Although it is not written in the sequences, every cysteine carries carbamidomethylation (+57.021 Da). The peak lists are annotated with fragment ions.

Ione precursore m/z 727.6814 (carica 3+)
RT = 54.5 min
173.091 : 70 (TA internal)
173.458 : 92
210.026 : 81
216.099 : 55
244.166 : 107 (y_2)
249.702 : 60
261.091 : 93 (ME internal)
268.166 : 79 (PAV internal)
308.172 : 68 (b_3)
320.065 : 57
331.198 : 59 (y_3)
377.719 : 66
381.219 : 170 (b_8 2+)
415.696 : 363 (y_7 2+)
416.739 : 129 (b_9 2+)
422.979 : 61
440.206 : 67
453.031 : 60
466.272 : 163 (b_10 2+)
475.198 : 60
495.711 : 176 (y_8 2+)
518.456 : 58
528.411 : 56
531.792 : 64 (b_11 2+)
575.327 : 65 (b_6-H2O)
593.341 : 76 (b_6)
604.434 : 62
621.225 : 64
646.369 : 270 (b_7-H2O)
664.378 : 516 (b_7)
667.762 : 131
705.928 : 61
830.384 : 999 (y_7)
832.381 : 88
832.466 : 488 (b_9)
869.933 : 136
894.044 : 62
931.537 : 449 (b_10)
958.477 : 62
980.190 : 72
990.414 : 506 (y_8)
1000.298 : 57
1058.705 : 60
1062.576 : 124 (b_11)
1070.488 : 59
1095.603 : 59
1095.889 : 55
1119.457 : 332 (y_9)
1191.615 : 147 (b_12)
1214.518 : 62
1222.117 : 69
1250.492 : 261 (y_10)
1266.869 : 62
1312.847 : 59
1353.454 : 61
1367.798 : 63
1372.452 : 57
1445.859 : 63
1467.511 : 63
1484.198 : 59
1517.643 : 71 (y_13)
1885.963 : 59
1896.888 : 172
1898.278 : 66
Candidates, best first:
1. AHVALTAPAVMECPQCNSPK - 0.99
Bond coverage: 11 of 19
From protein: Large ribosomal subunit protein bL32 (rpmF, Q3ZYG8)
Organism: Dehalococcoides mccartyi
Measured neutral mass: 2180.022 Da

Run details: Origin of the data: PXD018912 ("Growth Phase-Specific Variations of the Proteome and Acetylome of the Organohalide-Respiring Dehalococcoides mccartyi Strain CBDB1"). Sample organism: Dehalococcoides mccartyi CBDB1. Sample details: strain: CBDB1; material: cells; medium: carbonate-buffered synthetic medium with acetate, hydrogen and 1,2,3-trichlorobenzene. Proteins were digested with trypsin.